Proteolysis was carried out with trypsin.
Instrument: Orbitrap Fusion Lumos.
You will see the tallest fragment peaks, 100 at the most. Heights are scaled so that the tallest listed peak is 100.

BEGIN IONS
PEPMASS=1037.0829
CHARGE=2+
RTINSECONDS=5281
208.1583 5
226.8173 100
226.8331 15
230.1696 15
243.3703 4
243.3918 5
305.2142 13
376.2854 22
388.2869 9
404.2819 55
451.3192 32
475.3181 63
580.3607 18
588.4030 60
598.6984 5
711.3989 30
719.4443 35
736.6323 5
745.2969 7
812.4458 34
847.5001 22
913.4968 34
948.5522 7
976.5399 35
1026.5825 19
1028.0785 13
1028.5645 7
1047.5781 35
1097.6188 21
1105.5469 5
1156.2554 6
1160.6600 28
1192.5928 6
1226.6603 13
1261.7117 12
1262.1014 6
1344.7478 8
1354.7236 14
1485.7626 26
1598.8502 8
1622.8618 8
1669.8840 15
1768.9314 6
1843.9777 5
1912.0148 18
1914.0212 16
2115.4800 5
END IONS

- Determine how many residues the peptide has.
  13 residues in total.

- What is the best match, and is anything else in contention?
  [+304.2071]-VAIMQEALTTMEK[+304.2071]
Conf.: 99%

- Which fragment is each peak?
  305.21: cleaved tag
376.29: a1
404.28: b1
451.32: y1
475.32: b2
580.36: y2
588.40: b3
711.40: y3
719.44: b4
812.45: y4
847.50: b5
913.50: y5
948.55: a6
976.54: b6
1026.58: y6
1028.08: prec-H2O(2+)
1028.56: prec-NH3(2+)
1047.58: b7
1097.62: y7
1160.66: b8
1226.66: y8
1261.71: b9
1344.75: b10-H2O
1354.72: y9
1485.76: y10
1598.85: y11
1622.86: b12
1669.88: y12

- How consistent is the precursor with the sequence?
  The m/z should be 1037.0826 in theory, so the error is +0.3 ppm.

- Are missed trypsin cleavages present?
  It has none.

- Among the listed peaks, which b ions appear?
  b1, b2, b3, b4, b5, b6, b7, b8, b9 and b12.